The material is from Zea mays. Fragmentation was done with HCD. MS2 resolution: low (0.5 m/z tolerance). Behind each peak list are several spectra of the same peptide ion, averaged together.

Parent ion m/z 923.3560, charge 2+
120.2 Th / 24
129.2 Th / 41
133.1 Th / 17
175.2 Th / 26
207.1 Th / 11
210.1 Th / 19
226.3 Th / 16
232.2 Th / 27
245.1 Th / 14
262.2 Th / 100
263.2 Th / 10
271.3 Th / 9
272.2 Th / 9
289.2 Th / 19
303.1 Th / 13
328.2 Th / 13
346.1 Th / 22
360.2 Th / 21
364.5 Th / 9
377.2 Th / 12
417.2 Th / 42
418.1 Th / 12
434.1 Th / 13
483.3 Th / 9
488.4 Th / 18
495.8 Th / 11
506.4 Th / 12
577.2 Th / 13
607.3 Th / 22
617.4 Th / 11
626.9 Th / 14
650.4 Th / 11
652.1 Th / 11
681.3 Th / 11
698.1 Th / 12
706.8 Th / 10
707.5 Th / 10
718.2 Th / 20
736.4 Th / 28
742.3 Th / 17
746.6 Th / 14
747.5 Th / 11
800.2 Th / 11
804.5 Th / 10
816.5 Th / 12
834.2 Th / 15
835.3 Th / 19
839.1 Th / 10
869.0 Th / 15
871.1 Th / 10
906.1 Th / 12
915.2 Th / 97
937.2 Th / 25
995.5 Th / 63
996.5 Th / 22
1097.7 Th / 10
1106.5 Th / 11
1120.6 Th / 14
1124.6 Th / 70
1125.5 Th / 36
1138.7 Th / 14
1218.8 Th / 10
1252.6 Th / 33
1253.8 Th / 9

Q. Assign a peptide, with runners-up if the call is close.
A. C[Carbamidomethyl]SDAC[Carbamidomethyl]KEC[Carbamidomethyl]VETEDSR
Probability correct: 99%

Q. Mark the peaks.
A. 262.2 (y2), 1124.6 (y9), 995.5 (y8), 417.2 (b7-H2O^2+ or b4-NH3), 1125.5 (y9 iso1), 1252.6 (y10), 736.4 (y6), 175.2 (y1), 607.3 (y5), 996.5 (y8 iso1), 360.2 (y3-NH3), 133.1 (a1), 626.9 (y10^2+), 245.1 (y2-NH3), 434.1 (b4), 506.4 (y4), 377.2 (y3), 800.2 (y13^2+), 1106.5 (y9-H2O), 1253.8 (y10 iso1)